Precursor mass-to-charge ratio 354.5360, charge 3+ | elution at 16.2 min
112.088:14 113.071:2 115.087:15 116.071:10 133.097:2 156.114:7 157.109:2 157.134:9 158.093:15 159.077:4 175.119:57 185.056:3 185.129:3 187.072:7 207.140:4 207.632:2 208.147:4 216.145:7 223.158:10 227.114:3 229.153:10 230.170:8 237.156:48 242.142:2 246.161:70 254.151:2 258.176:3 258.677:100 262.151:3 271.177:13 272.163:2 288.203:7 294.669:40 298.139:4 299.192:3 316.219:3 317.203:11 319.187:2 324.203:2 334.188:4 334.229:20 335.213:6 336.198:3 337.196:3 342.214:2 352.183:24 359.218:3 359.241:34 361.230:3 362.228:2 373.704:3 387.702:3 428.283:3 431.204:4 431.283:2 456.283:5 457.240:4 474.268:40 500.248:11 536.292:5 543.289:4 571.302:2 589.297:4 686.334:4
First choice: [TMT6plex]-SRN[Deamidated]DAIR, 50% or [TMT6plex]-SRN[Deamidated]DALR, 50%
Leucine and isoleucine cannot be told apart here.
Measured neutral mass: 1060.586 Da
Annotation for the leading candidate: 175.119 y(1), 237.156 b(2)^2+, 294.669 b(3)^2+, 474.268 y(4), 359.241 y(3), 352.183 b(4)^2+, 158.093 y(1)-NH3, 112.088 R-NH3 immonium, 271.177 y(2)-NH3, 317.203 b(1), 157.134 internal AI-CO, 230.170 cleaved tag, 187.072 internal DA, 288.203 y(2), 457.240 y(4)-NH3, 589.297 y(5), 159.077 internal DA-CO, 686.334 b(4)-NH3, 185.129 internal AI, 387.702 b(5)^2+, 571.302 b(3)-NH3, 157.109 y(1)-H2O, 342.214 y(3)-NH3

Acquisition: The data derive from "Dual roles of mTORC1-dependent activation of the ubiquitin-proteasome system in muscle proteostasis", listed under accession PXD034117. Sample species: Mus musculus. The sample: material: skeletal muscle. Proteolysis was carried out with trypsin. Measurements were performed with Q Exactive HF as the instrument.